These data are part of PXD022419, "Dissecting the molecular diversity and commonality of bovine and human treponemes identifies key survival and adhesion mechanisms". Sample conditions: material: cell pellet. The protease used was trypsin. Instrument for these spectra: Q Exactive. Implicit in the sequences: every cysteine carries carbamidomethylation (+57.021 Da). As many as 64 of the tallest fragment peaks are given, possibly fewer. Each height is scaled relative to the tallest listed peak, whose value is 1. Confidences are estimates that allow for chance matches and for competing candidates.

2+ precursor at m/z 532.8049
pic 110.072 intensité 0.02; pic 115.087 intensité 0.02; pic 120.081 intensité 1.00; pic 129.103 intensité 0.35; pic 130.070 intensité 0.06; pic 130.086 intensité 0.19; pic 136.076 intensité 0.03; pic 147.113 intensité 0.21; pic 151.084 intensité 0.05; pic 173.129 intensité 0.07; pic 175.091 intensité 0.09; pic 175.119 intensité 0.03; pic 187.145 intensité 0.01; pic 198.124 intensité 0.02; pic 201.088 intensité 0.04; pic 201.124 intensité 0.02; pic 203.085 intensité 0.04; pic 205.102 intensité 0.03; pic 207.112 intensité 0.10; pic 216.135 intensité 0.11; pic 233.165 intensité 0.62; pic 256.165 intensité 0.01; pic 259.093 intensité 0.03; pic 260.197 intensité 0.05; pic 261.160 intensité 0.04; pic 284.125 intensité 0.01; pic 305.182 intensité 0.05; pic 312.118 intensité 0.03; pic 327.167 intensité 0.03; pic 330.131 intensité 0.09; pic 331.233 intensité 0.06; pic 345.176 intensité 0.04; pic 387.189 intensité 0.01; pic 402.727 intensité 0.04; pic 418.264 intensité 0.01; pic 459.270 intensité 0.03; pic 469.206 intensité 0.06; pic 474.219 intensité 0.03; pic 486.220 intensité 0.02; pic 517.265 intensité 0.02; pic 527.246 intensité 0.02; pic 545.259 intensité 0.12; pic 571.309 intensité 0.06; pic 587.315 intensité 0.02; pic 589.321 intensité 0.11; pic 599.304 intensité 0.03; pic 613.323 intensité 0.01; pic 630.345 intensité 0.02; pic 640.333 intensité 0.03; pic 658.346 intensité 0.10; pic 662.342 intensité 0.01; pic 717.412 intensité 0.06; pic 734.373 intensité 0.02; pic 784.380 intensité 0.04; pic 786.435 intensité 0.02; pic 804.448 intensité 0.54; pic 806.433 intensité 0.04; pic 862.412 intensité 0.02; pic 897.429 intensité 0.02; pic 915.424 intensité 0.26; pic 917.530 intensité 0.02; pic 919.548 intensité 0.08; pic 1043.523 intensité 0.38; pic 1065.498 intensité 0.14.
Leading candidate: FISKEEALK
Chance of being right: 99%
Modifications: none; Molecular formula: C49H81N11O15; Theoretical neutral mass: 1063.5914 Da; Precursor error: +3.6 ppm; Explained intensity: 67%; Bond coverage: 7 of 8; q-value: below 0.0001; Source protein: Phospho-sugar mutase (pgcA, A0A0B7H150); Protein positions: 192-200; Observed mass: 1063.595 Da; Residues whose order the peaks leave open: none
Peak identities:
147.113: y1
260.197: y2
331.233: y3
589.321: y5
717.412: y6
804.448: y7
402.727: y7^2+
917.530: y8
459.270: y8^2+
261.160: b2
734.373: b6
129.103: y1-H2O
130.086: y1-NH3
571.309: y5-H2O
786.435: y7-H2O
587.315: b5-H2O
233.165: a2
173.129: IS-CO internal
198.124: SK-H2O internal
201.088: EA internal
201.124: IS internal
216.135: SK internal
259.093: EE internal
312.118: EEA-H2O internal
327.167: SKE-H2O internal
330.131: EEA internal
345.176: SKE internal
387.189: KEE internal
474.219: SKEE internal
120.081: imm. F